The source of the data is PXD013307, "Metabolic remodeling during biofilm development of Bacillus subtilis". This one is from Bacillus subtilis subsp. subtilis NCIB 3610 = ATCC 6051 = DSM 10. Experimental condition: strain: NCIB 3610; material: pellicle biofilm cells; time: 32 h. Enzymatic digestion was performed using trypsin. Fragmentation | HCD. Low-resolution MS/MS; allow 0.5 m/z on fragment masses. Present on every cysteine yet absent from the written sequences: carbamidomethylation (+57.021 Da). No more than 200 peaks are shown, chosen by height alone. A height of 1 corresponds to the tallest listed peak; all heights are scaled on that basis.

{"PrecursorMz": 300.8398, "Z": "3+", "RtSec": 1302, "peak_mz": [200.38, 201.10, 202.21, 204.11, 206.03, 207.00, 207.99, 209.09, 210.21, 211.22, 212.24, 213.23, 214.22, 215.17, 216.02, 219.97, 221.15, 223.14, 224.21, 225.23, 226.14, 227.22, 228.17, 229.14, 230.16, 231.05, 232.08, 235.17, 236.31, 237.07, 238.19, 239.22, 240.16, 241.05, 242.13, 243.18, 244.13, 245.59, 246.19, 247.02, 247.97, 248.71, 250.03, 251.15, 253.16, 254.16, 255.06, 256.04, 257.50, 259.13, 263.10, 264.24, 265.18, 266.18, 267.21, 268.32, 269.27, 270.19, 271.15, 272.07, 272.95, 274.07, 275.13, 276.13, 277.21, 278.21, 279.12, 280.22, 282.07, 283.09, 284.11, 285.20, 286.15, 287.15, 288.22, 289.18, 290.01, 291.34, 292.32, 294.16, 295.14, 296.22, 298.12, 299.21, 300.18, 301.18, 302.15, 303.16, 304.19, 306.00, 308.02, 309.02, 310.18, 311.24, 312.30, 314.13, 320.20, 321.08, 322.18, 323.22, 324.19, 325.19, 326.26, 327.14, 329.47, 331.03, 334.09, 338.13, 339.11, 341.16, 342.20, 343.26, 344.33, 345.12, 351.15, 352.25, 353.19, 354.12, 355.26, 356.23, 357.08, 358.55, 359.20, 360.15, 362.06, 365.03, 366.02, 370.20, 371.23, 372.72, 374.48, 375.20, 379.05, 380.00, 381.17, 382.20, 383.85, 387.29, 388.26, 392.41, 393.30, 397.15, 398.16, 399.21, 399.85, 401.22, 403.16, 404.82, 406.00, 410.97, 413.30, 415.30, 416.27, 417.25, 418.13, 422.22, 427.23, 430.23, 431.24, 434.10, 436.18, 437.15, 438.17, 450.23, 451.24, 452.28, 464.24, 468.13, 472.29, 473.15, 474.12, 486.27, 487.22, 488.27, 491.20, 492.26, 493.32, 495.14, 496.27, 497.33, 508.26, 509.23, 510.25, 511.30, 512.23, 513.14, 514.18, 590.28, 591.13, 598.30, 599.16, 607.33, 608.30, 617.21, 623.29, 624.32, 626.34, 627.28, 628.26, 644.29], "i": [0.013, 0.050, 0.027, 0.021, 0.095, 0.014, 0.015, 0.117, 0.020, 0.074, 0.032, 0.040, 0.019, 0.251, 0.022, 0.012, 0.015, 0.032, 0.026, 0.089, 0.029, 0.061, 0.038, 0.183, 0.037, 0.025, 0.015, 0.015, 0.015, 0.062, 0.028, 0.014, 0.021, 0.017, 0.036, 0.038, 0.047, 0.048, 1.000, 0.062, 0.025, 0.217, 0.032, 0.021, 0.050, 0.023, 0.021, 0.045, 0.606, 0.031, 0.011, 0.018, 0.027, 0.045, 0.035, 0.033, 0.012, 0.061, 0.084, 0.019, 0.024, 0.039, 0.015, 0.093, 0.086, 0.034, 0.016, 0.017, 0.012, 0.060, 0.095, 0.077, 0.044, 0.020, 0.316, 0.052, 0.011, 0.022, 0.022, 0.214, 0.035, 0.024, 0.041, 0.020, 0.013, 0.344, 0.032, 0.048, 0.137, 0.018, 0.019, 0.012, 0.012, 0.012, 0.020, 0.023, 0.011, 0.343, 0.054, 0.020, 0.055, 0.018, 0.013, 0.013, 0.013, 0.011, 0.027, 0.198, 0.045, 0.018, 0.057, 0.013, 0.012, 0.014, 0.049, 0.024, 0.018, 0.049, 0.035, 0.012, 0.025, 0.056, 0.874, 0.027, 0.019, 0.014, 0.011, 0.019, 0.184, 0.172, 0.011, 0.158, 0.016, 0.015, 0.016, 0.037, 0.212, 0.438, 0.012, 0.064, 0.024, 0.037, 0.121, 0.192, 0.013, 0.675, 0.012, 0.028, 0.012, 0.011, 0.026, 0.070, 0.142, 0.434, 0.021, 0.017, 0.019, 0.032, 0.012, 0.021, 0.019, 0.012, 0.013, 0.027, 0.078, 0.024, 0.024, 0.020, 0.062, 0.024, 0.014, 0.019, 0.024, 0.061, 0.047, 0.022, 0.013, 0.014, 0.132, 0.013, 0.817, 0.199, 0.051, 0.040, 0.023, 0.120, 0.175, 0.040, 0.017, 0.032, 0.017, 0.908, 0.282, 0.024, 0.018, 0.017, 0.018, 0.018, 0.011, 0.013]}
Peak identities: 276.13 b(3)-H2O+, 294.16 b(3)+, 304.19 y(5)++, 338.13 y(2)+, 372.72 y(6)++, 375.20 b(4)-H2O+, 401.22 y(7)++, 450.23 b(5)+, 508.26 y(4)+, 509.23 y(4)+ 13C, 607.33 y(5)+, 608.30 y(5)+ 13C
Match: VGHVGLYR
Estimated probability: 0.99
Modifications: none; Formula: C41H65N13O10; Precursor error: -0.2 ppm; Explained intensity: 26%; Bond coverage: 6 of 7; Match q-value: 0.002; Protein match: Uracil phosphoribosyltransferase (upp, P39149); Residues: 97-104; Species: Bacillus subtilis; Precursor neutral mass: 899.498 Da; Order not fixed by the main ion series: Y7-R8